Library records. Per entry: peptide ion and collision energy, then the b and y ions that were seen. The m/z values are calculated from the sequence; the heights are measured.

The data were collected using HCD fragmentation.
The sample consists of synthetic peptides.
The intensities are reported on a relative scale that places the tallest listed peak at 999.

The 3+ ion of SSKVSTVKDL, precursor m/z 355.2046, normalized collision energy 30
132.102 130 y1
175.071 120 b2
237.650 30 y4^2
245.137 20 b5^2
247.129 150 y2
303.166 130 b3
375.224 999 y3
381.224 30 y7^2
402.235 330 b4
409.243 10 b8^2
445.271 70 y8^2
466.756 40 b9^2
474.292 310 y4
488.787 40 y9^2
489.267 100 b5
575.340 90 y5
590.314 50 b6
662.372 160 y6
689.383 10 b7
761.440 110 y7

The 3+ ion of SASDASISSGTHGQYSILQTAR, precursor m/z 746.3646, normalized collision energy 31
159.076 583 b2
175.119 114 y1
246.108 135 b3
246.156 31 y2
347.204 94 y3
361.135 208 b4
432.173 94 b5
475.262 114 y4
519.205 52 b6
588.346 177 y5
637.336 281 y11^2
687.860 42 y12^2
701.430 62 y6
716.371 166 y13^2
759.887 302 y14^2
788.462 198 y7
803.403 999 y15^2
859.945 448 y16^2
903.461 759 y17^2
938.979 302 y18^2
951.526 229 y8
996.493 198 y19^2
1031.987 52 b21^2
1040.009 343 y20^2
1079.584 135 y9
1136.606 468 y10
1273.665 146 y11
1374.712 21 y12
1431.734 52 y13
1518.766 52 y14
1605.798 62 y15

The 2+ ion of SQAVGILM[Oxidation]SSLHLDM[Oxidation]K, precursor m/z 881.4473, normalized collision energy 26
216.098 400 b2
287.135 999 b3
294.148 599 y2
386.203 400 b4
409.175 400 y3
556.309 400 b6
659.318 400 y5
688.849 599 y12^2
738.383 400 y13^2
773.902 599 y14^2
946.466 200 y8
1093.502 400 y9
1206.586 799 y10
1376.691 799 y12
1468.746 200 b14